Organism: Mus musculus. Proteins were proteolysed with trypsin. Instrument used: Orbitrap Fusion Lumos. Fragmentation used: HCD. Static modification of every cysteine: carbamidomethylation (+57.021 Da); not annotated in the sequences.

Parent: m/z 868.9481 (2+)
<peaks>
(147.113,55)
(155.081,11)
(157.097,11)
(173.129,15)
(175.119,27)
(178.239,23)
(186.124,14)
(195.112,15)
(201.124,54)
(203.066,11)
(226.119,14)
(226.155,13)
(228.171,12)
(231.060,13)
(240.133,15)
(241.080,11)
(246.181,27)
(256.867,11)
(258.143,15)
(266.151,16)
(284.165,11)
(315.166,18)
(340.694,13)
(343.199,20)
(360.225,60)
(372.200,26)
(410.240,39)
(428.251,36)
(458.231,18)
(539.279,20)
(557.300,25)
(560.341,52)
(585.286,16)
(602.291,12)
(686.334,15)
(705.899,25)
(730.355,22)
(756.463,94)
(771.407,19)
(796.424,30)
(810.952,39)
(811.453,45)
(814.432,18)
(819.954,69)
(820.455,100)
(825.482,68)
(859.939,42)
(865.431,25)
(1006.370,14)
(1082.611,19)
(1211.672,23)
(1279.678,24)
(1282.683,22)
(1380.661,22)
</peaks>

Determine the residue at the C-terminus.
Lysine, i.e. K.

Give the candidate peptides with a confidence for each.
EVKAEEKS(ph)PVSINVK, probability 0.99

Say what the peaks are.
y1 at 147.113; a2 at 201.124; y2-H2O at 228.171; int. EK-H2O at 240.133; y2 at 246.181; int. EK at 258.143; int. SIN at 315.166; y3-NH3 at 343.199; y3 at 360.225; b4-H2O at 410.240; b4 at 428.251; b5-H2O at 539.279; y5 at 560.341; b6 at 686.334; y13-H3PO4 2+ at 705.899; y7 at 756.463; b7-H2O at 796.424; b7 at 814.432; parent-H3PO4 2+ at 819.954; parent-H3PO4 2+ isotope at 820.455; y8-H3PO4 at 825.482; parent-H2O 2+ at 859.939; y11-H3PO4 at 1211.672

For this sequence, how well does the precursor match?
Calculated m/z 868.9451 implies an error of +3.4 ppm.

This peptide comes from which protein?
Cyclin-L1 (Ccnl1, Q52KE7), residues 351 to 365.